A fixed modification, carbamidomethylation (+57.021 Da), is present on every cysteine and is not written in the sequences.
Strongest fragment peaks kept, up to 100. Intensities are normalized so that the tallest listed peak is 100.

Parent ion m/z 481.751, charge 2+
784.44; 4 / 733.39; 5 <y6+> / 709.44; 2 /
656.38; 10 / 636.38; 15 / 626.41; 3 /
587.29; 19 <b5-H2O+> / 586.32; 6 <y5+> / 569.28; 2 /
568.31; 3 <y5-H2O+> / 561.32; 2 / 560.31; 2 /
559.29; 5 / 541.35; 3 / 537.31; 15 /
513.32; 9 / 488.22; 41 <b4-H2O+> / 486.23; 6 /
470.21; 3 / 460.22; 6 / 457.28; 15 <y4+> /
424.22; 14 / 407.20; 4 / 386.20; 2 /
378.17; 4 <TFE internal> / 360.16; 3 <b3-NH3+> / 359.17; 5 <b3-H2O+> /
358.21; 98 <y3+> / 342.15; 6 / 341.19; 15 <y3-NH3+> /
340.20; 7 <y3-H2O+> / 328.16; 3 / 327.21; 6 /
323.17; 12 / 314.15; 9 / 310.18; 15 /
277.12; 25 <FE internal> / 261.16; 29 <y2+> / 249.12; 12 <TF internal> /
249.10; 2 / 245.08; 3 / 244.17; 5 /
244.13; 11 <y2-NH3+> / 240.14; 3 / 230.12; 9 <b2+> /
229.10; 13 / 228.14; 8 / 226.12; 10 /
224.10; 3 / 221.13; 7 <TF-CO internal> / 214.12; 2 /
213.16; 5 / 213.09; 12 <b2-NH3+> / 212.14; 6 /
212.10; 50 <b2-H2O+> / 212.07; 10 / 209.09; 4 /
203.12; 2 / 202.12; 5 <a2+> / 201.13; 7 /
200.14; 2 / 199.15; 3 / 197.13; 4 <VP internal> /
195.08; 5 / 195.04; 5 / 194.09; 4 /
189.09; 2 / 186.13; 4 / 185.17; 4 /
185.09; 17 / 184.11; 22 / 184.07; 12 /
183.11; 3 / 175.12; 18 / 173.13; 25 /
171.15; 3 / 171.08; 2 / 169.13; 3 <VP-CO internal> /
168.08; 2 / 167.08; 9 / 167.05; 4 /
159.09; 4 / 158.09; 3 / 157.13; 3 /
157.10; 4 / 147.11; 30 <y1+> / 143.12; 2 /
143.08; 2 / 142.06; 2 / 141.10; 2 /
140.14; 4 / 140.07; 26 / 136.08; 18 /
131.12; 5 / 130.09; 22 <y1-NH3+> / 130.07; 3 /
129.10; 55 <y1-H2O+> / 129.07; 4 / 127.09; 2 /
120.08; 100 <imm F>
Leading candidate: QTFEVPNK (0.99)
PTMs: none; Calculated mass: 961.4869 Da; Matched intensity: 56%; Protein: Gamma-interferon-inducible protein 16 (IFI16, Q16666); Location: 286-293; Cleavage: one end was not made by the enzyme; Order taken from the database: Q1-T2

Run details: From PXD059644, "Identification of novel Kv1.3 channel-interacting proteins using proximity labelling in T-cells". Species of origin: Homo sapiens. Sample details: strain: Jurkat clone E6-1; material: cells; medium: RPMI-1640 with 10% FBS. The peptides come from proteins digested with trypsin. These spectra were measured on Q Exactive. The software merged each recognised isotope cluster into one peak at charge 1.